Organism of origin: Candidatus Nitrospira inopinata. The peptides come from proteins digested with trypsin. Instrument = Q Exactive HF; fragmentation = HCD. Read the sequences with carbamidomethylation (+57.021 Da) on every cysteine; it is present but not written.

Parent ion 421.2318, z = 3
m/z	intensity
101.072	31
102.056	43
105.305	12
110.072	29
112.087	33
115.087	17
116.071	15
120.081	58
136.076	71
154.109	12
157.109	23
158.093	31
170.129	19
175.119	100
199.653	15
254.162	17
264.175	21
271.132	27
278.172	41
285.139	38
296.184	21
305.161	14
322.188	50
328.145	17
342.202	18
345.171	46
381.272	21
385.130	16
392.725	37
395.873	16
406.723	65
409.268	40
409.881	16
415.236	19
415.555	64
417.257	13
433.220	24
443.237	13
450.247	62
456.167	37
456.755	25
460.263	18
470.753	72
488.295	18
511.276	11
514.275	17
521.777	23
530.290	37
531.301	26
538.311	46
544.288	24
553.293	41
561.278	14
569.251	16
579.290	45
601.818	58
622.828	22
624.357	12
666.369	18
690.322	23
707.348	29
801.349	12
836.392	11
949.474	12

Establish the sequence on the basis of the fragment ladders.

The precursor appears at m/z 421.2318 with charge 3+; its neutral mass is 1260.674 Da.

The y series goes from the C-terminus, and its starting value is water plus a proton (19.018):
y1 175.119: +156.101 = R
y2 322.188: +147.069 = F
y3 450.247: +128.059 = Q
y4 579.290: +129.043 = E
y5 707.348: +128.058 = Q
y6 836.392: +129.044 = E
y7 949.474: +113.082 = L/I
MH+ exceeds the last y ion by 312.21, corresponding to maybe R + R

Result: [312.21 Da]LEQEQFR, incomplete where a mass is shown. Leu and Ile weigh the same, so both are written L.

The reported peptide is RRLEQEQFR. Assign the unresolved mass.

312.21: RR, 312.202 by calculation
Its calculated mass is 1260.669 Da, and the precursor gives 1260.674.

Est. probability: 0.99
Assigned peaks:
imm Q	101.072
imm E	102.056
imm R-NH3	112.087
imm F	120.081
b2++	157.109
y1-NH3	158.093
y1	175.119
b4++	278.172
b2-NH3	296.184
y2-NH3	305.161
y2	322.188
b5++	342.202
y5-H2O++	345.171
b6++	406.723
b3-NH3	409.268
precursor-NH3+++	415.555
y3-NH3	433.220
y3	450.247
b7++	470.753
b4-NH3	538.311
b8++	544.288
y8++	553.293
y4-H2O	561.278
y4	579.290
b5-NH3	666.369
y5-NH3	690.322
y5	707.348
y6	836.392
y7	949.474